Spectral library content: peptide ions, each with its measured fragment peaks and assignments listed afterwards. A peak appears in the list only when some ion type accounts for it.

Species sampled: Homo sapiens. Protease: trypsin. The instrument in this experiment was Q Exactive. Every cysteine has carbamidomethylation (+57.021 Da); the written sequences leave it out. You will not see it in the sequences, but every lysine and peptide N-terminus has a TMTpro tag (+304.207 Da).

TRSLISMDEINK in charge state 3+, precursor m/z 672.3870
305.214 31 = tag ion
406.262 6 = b1
451.319 74 = y1
548.336 8 = y2-NH3
565.362 100 = y2
604.834 41 = b8²⁺
678.446 38 = y3
725.896 9 = b10²⁺
745.451 13 = b4-NH3
807.489 55 = y4
858.537 13 = b5-NH3
875.560 12 = b5
922.515 11 = y5
1208.661 63 = b8
1337.702 60 = b9
Conf.: 0.99

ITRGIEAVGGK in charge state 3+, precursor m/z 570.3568
305.214 51 = tag ion
418.300 27 = b1
451.319 46 = y1
508.341 29 = y2
519.348 18 = b2
565.362 100 = y3
664.431 23 = y4
735.466 39 = y5
Conf.: 0.99

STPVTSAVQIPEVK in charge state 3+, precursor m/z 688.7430
326.171 2 = int PEV
388.745 4 = y4²⁺
392.248 1 = b1
451.318 16 = y1
493.293 7 = b2
550.387 14 = y2
661.419 4 = y3-H2O
679.430 5 = y3
776.483 100 = y4
790.461 4 = b5
859.485 6 = b6-H2O
877.495 4 = b6
889.567 6 = y5
930.520 3 = b7-H2O
948.531 20 = b7
1017.625 2 = y6
1047.600 11 = b8
1175.658 10 = b9
1288.744 7 = b10
Conf.: 0.99